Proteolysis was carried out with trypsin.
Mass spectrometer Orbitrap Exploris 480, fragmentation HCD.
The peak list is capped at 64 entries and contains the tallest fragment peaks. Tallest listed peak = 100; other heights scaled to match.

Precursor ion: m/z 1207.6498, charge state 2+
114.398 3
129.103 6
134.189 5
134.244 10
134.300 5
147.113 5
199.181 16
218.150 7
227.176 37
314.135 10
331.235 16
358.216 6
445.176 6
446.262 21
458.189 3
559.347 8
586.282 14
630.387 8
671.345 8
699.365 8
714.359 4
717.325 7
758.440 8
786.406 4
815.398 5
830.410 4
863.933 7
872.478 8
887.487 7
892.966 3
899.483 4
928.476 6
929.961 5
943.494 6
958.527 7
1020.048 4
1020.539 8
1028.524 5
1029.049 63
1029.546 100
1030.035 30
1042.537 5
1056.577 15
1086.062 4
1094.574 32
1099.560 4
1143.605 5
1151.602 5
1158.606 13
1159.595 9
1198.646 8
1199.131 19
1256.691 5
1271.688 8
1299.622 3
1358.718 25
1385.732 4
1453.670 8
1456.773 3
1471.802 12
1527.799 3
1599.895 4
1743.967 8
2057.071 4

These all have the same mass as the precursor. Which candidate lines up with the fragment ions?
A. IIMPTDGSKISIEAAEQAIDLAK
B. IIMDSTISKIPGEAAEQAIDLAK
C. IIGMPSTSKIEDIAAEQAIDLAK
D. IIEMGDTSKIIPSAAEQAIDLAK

Option: A; peptide: IIMPTDGSKISIEAAEQAIDLAK. In terms of matched b and y ions, the counts are 34 for A, 23 for B, 18 for C and 19 for D.

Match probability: 99%
Assignments:
y1-H2O	129.10
y1	147.11
a2	199.18
y2	218.15
b2	227.18
internal PTD	314.14
y3	331.24
b3	358.22
internal MPTD	445.18
y4	446.26
internal PTDGS	458.19
y5	559.35
internal PTDGSK	586.28
y6	630.39
b6	671.35
y7	758.44
b8	815.40
y17²⁺	872.48
y8	887.49
b17²⁺	892.97
b18²⁺	928.48
b9	943.49
y9	958.53
y20-H2O²⁺	1020.05
y20-NH3²⁺	1020.54
y20²⁺	1029.05
y10	1029.55
b20²⁺	1042.54
b10	1056.58
y21-NH3²⁺	1086.06
y21²⁺	1094.57
b11	1143.61
y11	1158.61
precursor-H2O²⁺	1198.65
precursor-NH3²⁺	1199.13
b12	1256.69
y12	1271.69
y13	1358.72
b13	1385.73
b14	1456.77
y14	1471.80
b15	1527.80
y15	1599.90
y17	1743.97
y20	2057.07